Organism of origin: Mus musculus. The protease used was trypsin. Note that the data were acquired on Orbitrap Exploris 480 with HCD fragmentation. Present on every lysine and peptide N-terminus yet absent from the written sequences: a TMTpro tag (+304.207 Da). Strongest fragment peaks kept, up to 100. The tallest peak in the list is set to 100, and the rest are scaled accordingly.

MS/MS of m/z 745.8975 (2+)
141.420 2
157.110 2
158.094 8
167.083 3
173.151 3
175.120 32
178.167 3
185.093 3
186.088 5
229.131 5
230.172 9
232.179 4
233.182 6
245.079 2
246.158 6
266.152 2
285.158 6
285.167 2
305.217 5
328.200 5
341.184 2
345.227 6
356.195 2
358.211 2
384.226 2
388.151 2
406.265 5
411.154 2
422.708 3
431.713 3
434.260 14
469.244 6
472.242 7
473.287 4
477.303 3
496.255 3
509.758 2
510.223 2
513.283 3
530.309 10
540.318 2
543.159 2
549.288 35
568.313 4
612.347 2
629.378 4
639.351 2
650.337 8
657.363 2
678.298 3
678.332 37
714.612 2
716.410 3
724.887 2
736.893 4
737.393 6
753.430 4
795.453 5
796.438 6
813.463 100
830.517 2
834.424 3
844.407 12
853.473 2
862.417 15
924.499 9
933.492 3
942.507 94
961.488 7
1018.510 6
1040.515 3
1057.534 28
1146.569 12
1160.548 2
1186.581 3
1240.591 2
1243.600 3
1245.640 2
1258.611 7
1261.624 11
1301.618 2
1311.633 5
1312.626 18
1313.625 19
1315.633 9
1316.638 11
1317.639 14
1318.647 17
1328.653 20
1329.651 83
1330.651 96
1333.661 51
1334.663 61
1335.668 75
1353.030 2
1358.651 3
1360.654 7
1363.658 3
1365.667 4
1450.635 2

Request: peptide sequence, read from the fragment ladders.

The precursor ion (m/z 745.8975, charge 2+) has a neutral mass of 1489.780 Da.

y series, read from the C-terminus, beginning at water plus a proton (19.018):
y1 175.120: +156.102 = R
y2 246.158: +71.038 = A
y3 345.227: +99.069 = V
y4 473.287: +128.060 = Q
y5 530.309: +57.022 = G
y6 629.378: +99.069 = V
y7 716.410: +87.032 = S
y8 813.463: +97.053 = P
y9 942.507: +129.044 = E
y10 1057.534: +115.027 = D
The gap from the last y ion to the whole peptide (MH+) is 433.25, which corresponds to E with the terminal +304.21

For the b series, read from the N-terminus and start from a proton (1.007):
b1 434.260: +433.253 = E with the terminal +304.21
b2 549.288: +115.028 = D
b3 678.332: +129.044 = E
b5 862.417: +184.085 = a gap that may be P + S (this step gives no order)
b6 961.488: +99.071 = V
b7 1018.510: +57.022 = G
b8 1146.569: +128.059 = Q
b9 1245.640: +99.071 = V
From the last b ion to the whole peptide (MH+ - H2O): 227.14 = a gap that may be A + R, or L/I + N, or Q + V (this step gives no order)

Matched peptide: EDEPSVGQVAR. Calculated mass: 1489.770 Da.

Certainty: 0.99
Peak assignments: {"175.120": "y1 +R", "246.158": "y2 +A", "345.227": "y3 +V", "473.287": "y4 +Q", "530.309": "y5 +G", "629.378": "y6 +V", "716.410": "y7 +S", "813.463": "y8 +P", "942.507": "y9 +E", "1057.534": "y10 +D", "434.260": "b1 +E", "549.288": "b2 +D", "678.332": "b3 +E", "862.417": "b5 +PS", "961.488": "b6 +V", "1018.510": "b7 +G", "1146.569": "b8 +Q", "1245.640": "b9 +V", "157.110": "y1-18", "158.094": "y1-17", "229.131": "y2-17", "328.200": "y3-17", "513.283": "y5-17", "612.347": "y6-17", "795.453": "y8-18", "796.438": "y8-17", "924.499": "y9-18", "1040.515": "y10-17", "844.407": "b5-18", "406.265": "a1", "650.337": "a3", "834.424": "a5", "933.492": "a6", "736.893": "precursor-18^2", "167.083": "internal-PS-18", "185.093": "internal-PS", "186.088": "internal-GQ", "245.079": "internal-DE", "285.158": "internal-VGQ", "341.184": "internal-PSVG", "356.195": "internal-GQVA", "384.226": "internal-VGQV", "469.244": "internal-PSVGQ", "568.313": "internal-PSVGQV", "305.217": "tag ion", "737.393": "precursor-18^2 M+1"}